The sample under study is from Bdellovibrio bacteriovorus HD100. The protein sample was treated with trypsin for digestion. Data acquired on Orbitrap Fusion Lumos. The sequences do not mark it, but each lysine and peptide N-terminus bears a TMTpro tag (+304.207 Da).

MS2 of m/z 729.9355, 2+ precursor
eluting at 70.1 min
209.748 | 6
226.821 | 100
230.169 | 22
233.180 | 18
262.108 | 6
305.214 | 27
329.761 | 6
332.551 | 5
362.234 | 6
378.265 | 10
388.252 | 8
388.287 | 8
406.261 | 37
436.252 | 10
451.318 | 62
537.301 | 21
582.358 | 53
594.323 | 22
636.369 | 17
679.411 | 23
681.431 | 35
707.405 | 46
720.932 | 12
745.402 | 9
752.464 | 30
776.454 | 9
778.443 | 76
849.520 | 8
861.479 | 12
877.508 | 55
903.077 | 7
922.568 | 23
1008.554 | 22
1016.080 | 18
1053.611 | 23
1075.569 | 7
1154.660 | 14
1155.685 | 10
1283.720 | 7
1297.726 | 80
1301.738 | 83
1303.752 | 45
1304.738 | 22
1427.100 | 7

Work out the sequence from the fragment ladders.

The precursor has m/z 729.9355 and charge 2+, which gives a neutral mass of 1457.856 Da.

The y-ion series, read from the C-terminus, with a start of 19.018 (water plus a proton):
y1 451.318: +432.300 = K(+304.21)
y2 582.358: +131.040 = M
y3 681.431: +99.073 = V
y4 752.464: +71.033 = A
y6 922.568: +170.104 = maybe A + V, or G + L/I; order not shown
y7 1053.611: +131.043 = M
Interval from the last y ion to the full peptide (MH+): 405.25 = T with the terminal +304.21

Starting from a proton (1.007), the b series reads from the N-terminus:
b1 406.261: +405.254 = T with the terminal +304.21
b2 537.301: +131.040 = M
b3 594.323: +57.022 = G
b4 707.405: +113.082 = L/I
b5 778.443: +71.038 = A
b6 877.508: +99.065 = V
b7 1008.554: +131.046 = M
(MH+ - H2O) less the final b ion: 432.30 = K(+304.21)

The peptide in the match is TMGLAVMK, at 1457.860 Da by calculation. The mass differences alone cannot distinguish L from I.

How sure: 0.99
Fragment annotation: 305.21 [intact tag]; 378.27 [a1]; 406.26 [b1]; 451.32 [y1]; 537.30 [b2]; 582.36 [y2]; 594.32 [b3]; 679.41 [a4]; 681.43 [y3]; 707.41 [b4]; 720.93 [precursor-H2O++]; 752.46 [y4]; 778.44 [b5]; 849.52 [a6]; 877.51 [b6]; 922.57 [y6]; 1008.55 [b7]; 1053.61 [y7]